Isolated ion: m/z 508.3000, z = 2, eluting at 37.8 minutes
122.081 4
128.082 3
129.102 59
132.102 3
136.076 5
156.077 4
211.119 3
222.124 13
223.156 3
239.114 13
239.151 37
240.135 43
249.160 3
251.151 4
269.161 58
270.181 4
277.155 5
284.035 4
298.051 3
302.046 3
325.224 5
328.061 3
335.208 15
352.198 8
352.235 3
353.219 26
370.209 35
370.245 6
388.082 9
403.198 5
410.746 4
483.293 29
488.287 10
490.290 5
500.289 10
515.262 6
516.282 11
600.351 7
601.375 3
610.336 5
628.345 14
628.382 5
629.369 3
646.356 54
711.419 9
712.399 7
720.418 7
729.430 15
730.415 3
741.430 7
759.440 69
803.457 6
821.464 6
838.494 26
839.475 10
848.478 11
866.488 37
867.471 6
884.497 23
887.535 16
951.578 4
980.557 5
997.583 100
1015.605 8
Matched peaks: 132.10 [y1], 269.16 [y2], 370.21 [y3], 483.29 [y4], 646.36 [y5], 759.44 [y6], 887.54 [y7], 370.25 [b3], 884.50 [b7], 251.15 [y2-H2O], 352.20 [y3-H2O], 628.35 [y5-H2O], 741.43 [y6-H2O], 239.15 [b2-H2O], 240.14 [b2-NH3], 352.24 [b3-H2O], 353.22 [b3-NH3], 516.28 [b4-NH3], 628.38 [b5-H2O], 629.37 [b5-NH3], 729.43 [b6-H2O], 730.42 [b6-NH3], 866.49 [b7-H2O], 867.47 [b7-NH3], 211.12 [internal TH-CO], 239.11 [internal TH], 249.16 [internal LY-CO], 277.16 [internal LY], 515.26 [internal YLTH], 136.08 [Imm-Y]
Top candidate: QKLYLTHI 99%
Modifications: none | Molecular formula: C48H78N12O12 | Calculated monoisotopic mass: 1014.5862 Da | Backbone bonds with an ion: 7 of 7 | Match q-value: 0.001 | From protein: Dihydrofolate reductase (folA, P0ABQ4) | Protein positions: 108-115 | Species: Escherichia coli

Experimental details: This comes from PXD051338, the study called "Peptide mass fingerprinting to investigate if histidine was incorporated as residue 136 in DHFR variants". The sample was obtained from Escherichia coli. The sample: material: SDS-PAGE gel band of in vitro translated DHFR (PURE system); extract: in-gel Asp-N digest. Protease used: Asp-N. The mass spectrometer was Orbitrap Exploris 480.